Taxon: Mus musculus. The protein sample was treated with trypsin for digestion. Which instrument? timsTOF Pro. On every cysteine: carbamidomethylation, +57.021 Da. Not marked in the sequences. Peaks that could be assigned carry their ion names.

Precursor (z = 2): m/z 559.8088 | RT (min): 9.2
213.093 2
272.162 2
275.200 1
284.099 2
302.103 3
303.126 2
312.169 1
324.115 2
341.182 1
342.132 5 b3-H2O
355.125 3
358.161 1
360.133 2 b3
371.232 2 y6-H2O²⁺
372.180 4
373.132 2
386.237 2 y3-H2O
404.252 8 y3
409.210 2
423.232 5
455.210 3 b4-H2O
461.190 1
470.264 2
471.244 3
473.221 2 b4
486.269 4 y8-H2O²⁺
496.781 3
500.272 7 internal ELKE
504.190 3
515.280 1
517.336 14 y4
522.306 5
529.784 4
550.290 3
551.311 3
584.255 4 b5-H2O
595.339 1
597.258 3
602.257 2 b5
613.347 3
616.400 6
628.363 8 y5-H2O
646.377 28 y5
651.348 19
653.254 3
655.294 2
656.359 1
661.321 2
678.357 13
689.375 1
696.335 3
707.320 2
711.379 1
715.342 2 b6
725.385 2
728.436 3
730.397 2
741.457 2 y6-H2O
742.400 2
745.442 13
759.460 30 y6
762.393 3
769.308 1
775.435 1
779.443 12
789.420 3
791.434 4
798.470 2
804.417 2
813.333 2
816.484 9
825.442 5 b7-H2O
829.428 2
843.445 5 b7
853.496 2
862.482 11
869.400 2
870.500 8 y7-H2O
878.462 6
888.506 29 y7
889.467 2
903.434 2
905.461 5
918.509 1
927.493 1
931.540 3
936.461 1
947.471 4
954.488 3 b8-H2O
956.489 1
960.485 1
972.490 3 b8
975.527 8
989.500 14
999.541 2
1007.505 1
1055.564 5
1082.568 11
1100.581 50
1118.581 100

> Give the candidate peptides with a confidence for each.
1. ETELELKEK, probability 90%

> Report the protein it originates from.
Septin-8 (Septin8, Q8CHH9), residues 354 to 362.

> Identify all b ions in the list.
b3, b4, b5, b6, b7 and b8.

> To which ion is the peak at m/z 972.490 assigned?
The annotation at m/z 972.490 is b8, which stands for the first 8 residues (ETELELKE), charge 1+.

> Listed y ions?
y3, y4, y5, y6 and y7.